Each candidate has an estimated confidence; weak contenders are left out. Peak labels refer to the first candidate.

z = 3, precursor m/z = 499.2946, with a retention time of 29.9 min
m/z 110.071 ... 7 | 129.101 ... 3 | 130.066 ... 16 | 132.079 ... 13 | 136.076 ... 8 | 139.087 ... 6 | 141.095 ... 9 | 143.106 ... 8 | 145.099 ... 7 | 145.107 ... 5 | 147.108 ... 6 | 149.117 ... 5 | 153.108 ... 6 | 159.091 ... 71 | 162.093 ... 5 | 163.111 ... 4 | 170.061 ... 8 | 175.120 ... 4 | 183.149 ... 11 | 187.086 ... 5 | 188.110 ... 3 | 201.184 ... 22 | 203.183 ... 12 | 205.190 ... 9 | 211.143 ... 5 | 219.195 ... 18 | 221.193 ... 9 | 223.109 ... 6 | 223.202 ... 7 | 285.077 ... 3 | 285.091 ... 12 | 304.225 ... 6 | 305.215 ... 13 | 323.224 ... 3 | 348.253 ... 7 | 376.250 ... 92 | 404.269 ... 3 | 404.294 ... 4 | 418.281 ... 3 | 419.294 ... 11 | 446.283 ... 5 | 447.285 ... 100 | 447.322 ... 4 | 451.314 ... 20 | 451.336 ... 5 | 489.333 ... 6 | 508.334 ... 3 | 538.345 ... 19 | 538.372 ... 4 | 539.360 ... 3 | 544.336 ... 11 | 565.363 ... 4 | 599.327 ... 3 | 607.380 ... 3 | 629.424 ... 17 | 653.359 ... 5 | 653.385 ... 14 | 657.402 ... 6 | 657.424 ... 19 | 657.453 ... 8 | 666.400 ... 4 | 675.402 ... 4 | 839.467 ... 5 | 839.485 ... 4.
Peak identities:
m/z 159.091: imm(W)
m/z 183.149: int PL-CO
m/z 211.143: int PL
m/z 348.253: a1+
m/z 376.250: b1+
m/z 419.294: a2+
m/z 447.285: b2+
m/z 451.314: y1+
m/z 538.345: y2+
m/z 544.336: b3+
m/z 629.424: a4+
m/z 653.385: y3+
m/z 657.424: b4+
m/z 839.467: y4+
Sequence: (itraq8)-AAPLWDSK(itraq8) [very high, 99%]
Formula: C55[13C]14H110N16[15N]2O18
Share of listed intensity explained: 55%
Observed mass: 1494.862 Da
Order not shown by the fragments: none

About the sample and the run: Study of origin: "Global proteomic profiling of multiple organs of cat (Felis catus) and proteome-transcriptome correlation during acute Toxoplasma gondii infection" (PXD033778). The sample material stems from Felis catus. Protein cleavage by trypsin. Recorded on TripleTOF 5600.